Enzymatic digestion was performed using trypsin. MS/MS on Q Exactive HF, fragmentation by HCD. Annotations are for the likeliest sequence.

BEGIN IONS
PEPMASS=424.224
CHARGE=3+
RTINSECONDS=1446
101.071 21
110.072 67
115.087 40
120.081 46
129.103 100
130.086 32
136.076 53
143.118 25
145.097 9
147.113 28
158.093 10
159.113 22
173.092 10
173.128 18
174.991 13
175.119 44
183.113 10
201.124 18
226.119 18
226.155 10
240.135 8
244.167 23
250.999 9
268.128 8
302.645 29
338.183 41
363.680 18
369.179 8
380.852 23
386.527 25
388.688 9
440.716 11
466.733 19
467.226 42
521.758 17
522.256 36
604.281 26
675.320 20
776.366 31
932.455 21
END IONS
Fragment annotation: 175.119 y1 +R, 338.183 y2 +Y, 467.226 y3 +E, 604.281 y4 +H, 302.645 y4(2+), 675.320 y5 +A, 776.366 y6 +T, 388.688 y6(2+), 932.455 y8 +GV, 466.733 y8(2+), 386.527 y10(3+) +PQ, 158.093 y1-NH3, 521.758 y9-H2O(2+), 522.256 y9-NH3(2+), 145.097 TA-CO internal, 173.092 TA internal, 173.128 VT-CO internal, 183.113 VT-H2O internal, 201.124 VT internal, 226.119 PQ internal, 101.071 Q immonium, 110.072 H immonium, 136.076 Y immonium
Proposed sequence: LPQGVTAHEYR, probability 0.99
Mods: none; Calculated monoisotopic mass: 1269.6466 Da; Explained intensity: 58%; Cleavages seen: 8 of 10; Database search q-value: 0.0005; Observed mass: 1269.650 Da